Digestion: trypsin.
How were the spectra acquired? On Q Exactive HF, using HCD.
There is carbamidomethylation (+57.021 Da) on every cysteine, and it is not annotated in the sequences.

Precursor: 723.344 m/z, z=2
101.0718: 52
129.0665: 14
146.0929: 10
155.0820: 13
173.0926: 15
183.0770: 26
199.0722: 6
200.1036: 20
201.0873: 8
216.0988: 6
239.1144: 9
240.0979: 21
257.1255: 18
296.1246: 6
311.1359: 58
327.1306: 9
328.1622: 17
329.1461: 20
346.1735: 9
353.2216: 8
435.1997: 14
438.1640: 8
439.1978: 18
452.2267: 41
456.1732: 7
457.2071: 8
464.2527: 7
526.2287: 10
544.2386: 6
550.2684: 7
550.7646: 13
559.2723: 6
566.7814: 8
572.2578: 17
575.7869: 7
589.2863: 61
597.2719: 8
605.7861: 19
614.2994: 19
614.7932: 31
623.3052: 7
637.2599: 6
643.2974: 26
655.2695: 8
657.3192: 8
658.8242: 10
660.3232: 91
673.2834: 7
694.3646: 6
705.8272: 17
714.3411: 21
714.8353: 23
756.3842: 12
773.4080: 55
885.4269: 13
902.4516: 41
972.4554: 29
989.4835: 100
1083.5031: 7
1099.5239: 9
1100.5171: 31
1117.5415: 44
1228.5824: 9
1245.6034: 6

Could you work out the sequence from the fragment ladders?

Converting the precursor at m/z 723.344 (2+) to neutral mass gives 1444.673 Da.

y ladder, starting at 19.018 for water plus a proton, read from the C-terminus:
y2 296.1246: +277.1068 = maybe N + Y; order not shown
y3 452.2267: +156.1021 = R
y4 589.2863: +137.0596 = H
y5 660.3232: +71.0369 = A
y6 773.4080: +113.0848 = L/I
y7 902.4516: +129.0436 = E
y8 989.4835: +87.0319 = S
y9 1117.5415: +128.0580 = Q
y10 1245.6034: +128.0619 = Q
Going from the last y ion to the whole peptide (MH+): 200.08 = maybe A + E; order not shown

Start at 1.007 (a proton) and follow the b series from the N-terminus:
b2 201.0873: +200.0800 = maybe A + E; order not shown
b3 329.1461: +128.0588 = Q
b4 457.2071: +128.0610 = Q
b5 544.2386: +87.0315 = S
b6 673.2834: +129.0448 = E

From these steps alone: [200.0800 Da]QQSELAHR[277.1068 Da]. Mass does not tell L from I, so L stands for either.

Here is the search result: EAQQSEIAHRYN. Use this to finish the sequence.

200.0800: EA, 200.080 by calculation
277.1068: YN, 277.106 by calculation
Whole peptide: calculated 1444.670 Da, measured 1444.673.

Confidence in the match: 0.99
Fragment assignments:
m/z 101.0718: imm Q
m/z 173.0926: a2
m/z 183.0770: b2-H2O
m/z 200.1036: int(AQ)
m/z 201.0873: b2
m/z 216.0988: int(QS)
m/z 257.1255: int(QQ)
m/z 296.1246: y2
m/z 311.1359: b3-H2O
m/z 328.1622: int(AQQ)
m/z 329.1461: b3
m/z 435.1997: y3-NH3
m/z 439.1978: b4-H2O
m/z 452.2267: y3
m/z 457.2071: b4
m/z 526.2287: b5-H2O
m/z 544.2386: b5
m/z 550.2684: y9-H2O++
m/z 550.7646: y9-NH3++
m/z 559.2723: y9++
m/z 566.7814: b10-H2O++
m/z 572.2578: y4-NH3
m/z 575.7869: b10++
m/z 589.2863: y4
m/z 614.2994: y10-H2O++
m/z 614.7932: y10-NH3++
m/z 623.3052: y10++
m/z 643.2974: y5-NH3
m/z 655.2695: b6-H2O
m/z 657.3192: b11++
m/z 658.8242: y11++
m/z 660.3232: y5
m/z 673.2834: b6
m/z 714.3411: precursor-H2O++
m/z 714.8353: precursor-NH3++
m/z 756.3842: y6-NH3
m/z 773.4080: y6
m/z 885.4269: y7-NH3
m/z 902.4516: y7
m/z 972.4554: y8-NH3
m/z 989.4835: y8
m/z 1099.5239: y9-H2O
m/z 1100.5171: y9-NH3
m/z 1117.5415: y9
m/z 1228.5824: y10-NH3
m/z 1245.6034: y10